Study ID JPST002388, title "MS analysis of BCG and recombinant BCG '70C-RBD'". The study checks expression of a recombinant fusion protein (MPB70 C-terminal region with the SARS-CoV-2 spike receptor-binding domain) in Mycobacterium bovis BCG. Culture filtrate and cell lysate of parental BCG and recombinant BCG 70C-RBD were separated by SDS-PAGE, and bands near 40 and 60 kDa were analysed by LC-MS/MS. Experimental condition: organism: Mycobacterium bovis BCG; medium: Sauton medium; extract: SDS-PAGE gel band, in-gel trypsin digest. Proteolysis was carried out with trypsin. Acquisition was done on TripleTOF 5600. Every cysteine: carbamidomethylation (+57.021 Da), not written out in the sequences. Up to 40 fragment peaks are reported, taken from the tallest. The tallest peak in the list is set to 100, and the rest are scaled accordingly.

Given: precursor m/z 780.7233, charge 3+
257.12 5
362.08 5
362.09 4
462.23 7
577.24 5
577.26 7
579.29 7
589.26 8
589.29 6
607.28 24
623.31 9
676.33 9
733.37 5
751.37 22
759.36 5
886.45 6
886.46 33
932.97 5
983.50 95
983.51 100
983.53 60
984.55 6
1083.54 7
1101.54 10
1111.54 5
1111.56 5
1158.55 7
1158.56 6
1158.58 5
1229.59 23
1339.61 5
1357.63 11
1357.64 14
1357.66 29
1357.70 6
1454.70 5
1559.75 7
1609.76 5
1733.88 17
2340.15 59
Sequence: YLGSWPTGPAAGAQPPLVDEASR
Match probability: 0.90
Mods: none
Calculated mass: 2339.1546 Da
Explained intensity: 55%
Bonds covered: 9 of 22
Observed mass: 2339.148 Da
Residues the ladder does not order: Y1-W5, P6-A11, P16-L17, E20-R23
Explained peaks:
257.12 5 int GAQ
362.08 5 unknown
362.09 4 unknown
462.23 7 y4
577.24 5 unknown
577.26 7 y5
579.29 7 a5
589.26 8 unknown
589.29 6 b5-H2O
607.28 24 b5
623.31 9 unknown
676.33 9 y6
733.37 5 unknown
751.37 22 unknown
759.36 5 unknown
886.45 6 unknown
886.46 33 y8
932.97 5 unknown
983.50 95 unknown
983.51 100 y9
983.53 60 unknown
984.55 6 unknown
1083.54 7 b11-H2O
1101.54 10 b11
1111.54 5 unknown
1111.56 5 y10
1158.55 7 unknown
1158.56 6 b12
1158.58 5 unknown
1229.59 23 b13
1339.61 5 b14-H2O
1357.63 11 unknown
1357.64 14 unknown
1357.66 29 b14
1357.70 6 unknown
1454.70 5 b15
1559.75 7 unknown
1609.76 5 unknown
1733.88 17 y18
2340.15 59 p